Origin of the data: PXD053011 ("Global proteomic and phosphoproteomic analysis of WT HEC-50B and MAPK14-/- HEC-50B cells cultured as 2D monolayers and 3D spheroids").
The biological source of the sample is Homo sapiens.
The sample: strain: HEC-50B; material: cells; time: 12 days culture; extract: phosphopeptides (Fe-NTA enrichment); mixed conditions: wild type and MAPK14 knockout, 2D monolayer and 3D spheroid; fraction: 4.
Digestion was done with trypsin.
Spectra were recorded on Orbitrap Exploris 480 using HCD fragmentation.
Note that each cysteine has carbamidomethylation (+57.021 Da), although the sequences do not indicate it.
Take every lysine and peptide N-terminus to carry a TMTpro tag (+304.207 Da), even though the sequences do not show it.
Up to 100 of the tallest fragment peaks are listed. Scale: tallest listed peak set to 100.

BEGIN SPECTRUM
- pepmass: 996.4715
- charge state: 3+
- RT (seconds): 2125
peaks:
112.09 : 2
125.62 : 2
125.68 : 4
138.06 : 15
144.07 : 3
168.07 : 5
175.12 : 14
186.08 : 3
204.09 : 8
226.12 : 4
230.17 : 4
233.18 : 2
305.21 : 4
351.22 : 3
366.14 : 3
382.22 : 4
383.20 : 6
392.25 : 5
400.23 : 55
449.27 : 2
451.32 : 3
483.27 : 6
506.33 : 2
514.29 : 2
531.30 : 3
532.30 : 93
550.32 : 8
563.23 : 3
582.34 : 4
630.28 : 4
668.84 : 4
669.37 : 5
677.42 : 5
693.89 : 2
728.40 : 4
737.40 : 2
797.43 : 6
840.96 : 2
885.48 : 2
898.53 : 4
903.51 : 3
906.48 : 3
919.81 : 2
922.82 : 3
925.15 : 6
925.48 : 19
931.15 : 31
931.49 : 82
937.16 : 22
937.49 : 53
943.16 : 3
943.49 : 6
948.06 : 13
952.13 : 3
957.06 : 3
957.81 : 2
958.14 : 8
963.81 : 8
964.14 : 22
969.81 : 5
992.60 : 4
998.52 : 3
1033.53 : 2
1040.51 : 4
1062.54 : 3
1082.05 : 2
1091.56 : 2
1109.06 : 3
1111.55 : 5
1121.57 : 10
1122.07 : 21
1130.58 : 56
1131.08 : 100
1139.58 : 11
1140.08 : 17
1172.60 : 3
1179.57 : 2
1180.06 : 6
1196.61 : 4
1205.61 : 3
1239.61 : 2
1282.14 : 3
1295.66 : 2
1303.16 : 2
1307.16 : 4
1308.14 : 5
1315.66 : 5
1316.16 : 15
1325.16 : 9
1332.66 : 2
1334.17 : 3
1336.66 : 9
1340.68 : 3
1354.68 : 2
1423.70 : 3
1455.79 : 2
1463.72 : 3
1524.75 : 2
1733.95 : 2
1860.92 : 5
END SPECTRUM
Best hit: SGT(+79.97)PPRQGSITSPQANEQSVT(+79.97)PQR
Conf.: almost certain
Share of listed intensity explained: 47% | Protein's organism: Homo sapiens | Precursor neutral mass: 2986.393 Da
Fragment matches: y1 = 175.12, y3 = 400.23, y21^2 = 1179.57, b1 = 392.25, b2 = 449.27, b3 = 630.28, y3-H2O = 382.22, y3-NH3 = 383.20, y4-H3PO4 = 483.27, y4-H2O = 563.23, y5-H3PO4 = 582.34, y6-H3PO4 = 669.37, y7-H3PO4 = 797.43, y9-H3PO4 = 1040.51, y10-H3PO4 = 1111.55, y11-H3PO4 = 1239.61, y12-H3PO4 = 1336.66, y12-H3PO4^2 = 668.84, y13-H3PO4 = 1423.70, y19-H3PO4^2 = 1033.53, y20-H3PO4^2 = 1082.05, y21-H3PO4^2 = 1130.58, b3-H3PO4 = 532.30, b12-H3PO4 = 1455.79, b12-H3PO4^2 = 728.40, b14-H3PO4^2 = 840.96, precursor-H3PO4^3 = 963.81, internal PPR = 351.22, R-NH3 immonium = 112.09, whole tag = 305.21, precursor-H3PO4^3 iso1 = 964.14, y21-H3PO4^2 iso1 = 1131.08